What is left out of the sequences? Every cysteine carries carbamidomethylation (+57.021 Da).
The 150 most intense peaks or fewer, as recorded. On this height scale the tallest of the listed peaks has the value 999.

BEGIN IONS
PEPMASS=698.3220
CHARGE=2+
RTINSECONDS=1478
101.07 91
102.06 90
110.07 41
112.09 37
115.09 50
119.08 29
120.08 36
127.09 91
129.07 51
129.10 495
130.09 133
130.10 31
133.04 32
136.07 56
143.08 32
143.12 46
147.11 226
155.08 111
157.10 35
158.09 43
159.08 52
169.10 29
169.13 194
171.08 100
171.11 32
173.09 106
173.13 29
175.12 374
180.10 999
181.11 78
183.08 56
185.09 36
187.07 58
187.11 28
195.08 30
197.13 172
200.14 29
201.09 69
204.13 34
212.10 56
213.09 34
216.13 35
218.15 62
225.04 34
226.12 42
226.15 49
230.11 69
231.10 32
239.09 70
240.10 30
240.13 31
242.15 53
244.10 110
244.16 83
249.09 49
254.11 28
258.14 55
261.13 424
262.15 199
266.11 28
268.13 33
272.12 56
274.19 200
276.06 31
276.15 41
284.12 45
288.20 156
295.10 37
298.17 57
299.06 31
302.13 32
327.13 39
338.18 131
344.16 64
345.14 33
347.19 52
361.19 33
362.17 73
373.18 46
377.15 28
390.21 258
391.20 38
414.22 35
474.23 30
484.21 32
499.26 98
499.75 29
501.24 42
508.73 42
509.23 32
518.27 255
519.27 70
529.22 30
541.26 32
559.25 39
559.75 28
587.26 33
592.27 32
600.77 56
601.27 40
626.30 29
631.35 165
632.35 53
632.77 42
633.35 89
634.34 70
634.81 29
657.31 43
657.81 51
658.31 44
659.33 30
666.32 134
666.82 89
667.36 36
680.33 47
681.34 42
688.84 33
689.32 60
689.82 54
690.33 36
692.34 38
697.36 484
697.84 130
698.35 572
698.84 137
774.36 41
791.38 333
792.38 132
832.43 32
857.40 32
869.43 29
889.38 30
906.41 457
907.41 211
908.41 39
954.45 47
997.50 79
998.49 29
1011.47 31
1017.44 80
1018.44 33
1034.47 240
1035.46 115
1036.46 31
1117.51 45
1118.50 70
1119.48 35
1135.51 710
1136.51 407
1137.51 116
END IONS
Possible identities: {"LM[Oxidation]TQDCLQQSR": "99%"}
Calculated mass: 1394.6282 Da; Precursor mass error: +0.9 ppm; Matched intensity: 42%; Order not fixed by the main ion series: L1-M2
Peaks accounted for: 101.07 = immonium Q, 112.09 = immonium R-NH3, 133.04 = immonium C(cam), 158.09 = y1-NH3, 175.12 = y1, 197.13 = b2-CH4SO, 261.13 = b2, 262.15 = y2, 298.17 = b3-CH4SO, 327.13 = int. TQD-H2O, 344.16 = b3-H2O, 345.14 = int. TQD, 362.17 = b3, 373.18 = y3-NH3, 377.15 = int. M[Oxidation]TQ, 390.21 = y3, 501.24 = y4-NH3, 508.73 = y8-H2O++, 509.23 = y8-H2O++ 13C, 518.27 = y4, 519.27 = y4 13C, 541.26 = b5-CH4SO, 559.25 = y9-H2O++, 559.75 = y9-H2O++ 13C, 631.35 = y5, 632.35 = y5 13C, 632.77 = y10-H2O++, 666.32 = parent-CH4SO++, 666.82 = parent-CH4SO++ 13C, 774.36 = y6-NH3, 791.38 = y6, 792.38 = y6 13C, 889.38 = y7-NH3, 906.41 = y7, 907.41 = y7 13C, 908.41 = y7 13C2, 1017.44 = y8-NH3, 1018.44 = y8-NH3 13C, 1034.47 = y8, 1035.46 = y8 13C, 1117.51 = y9-H2O, 1118.50 = y9-NH3, 1135.51 = y9, 1136.51 = y9 13C, 1137.51 = y9 13C2

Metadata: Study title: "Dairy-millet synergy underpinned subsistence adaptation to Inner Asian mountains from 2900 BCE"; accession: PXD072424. The biological material was derived from Homo sapiens. Recorded for this sample: material: dental calculus; extract: EDTA demineralization, FASP tryptic digest. Cleavage enzyme: trypsin. Mass spectrometer used: Q Exactive HF.